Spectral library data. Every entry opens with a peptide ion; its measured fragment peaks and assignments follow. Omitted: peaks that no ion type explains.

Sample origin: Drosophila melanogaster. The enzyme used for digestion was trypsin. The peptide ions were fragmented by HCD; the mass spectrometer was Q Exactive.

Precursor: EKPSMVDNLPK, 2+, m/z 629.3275
102.055 4 a1
104.053 3 imm. M
129.102 100 y1-H2O
130.086 5 y1-NH3
147.113 9 y1
157.097 6 internal PS-CO
167.081 3 internal PS-H2O
185.092 8 internal PS
226.155 6 y2-H2O
230.076 2 internal DN
240.134 47 b2-H2O
244.165 27 y2
258.144 3 b2
298.121 3 internal PSM-H2O
316.132 5 internal PSM
325.187 1 internal NLP
329.145 2 internal VDN
343.161 2 internal DNL
357.250 3 y3
415.200 4 internal PSMV
442.230 2 b4
471.292 8 y4
500.760 15 y9^2
530.228 6 internal PSMVD
555.259 2 b5-H2O
564.808 2 y10^2
573.269 3 b5
586.319 6 y5
620.329 1 precursor-H2O^2
644.270 5 internal PSMVDN
685.386 6 y6
816.428 8 y7
885.450 1 y8-H2O
903.459 13 y8
982.502 2 y9-H2O
983.492 3 y9-NH3
1000.512 31 y9
Posterior probability: 0.99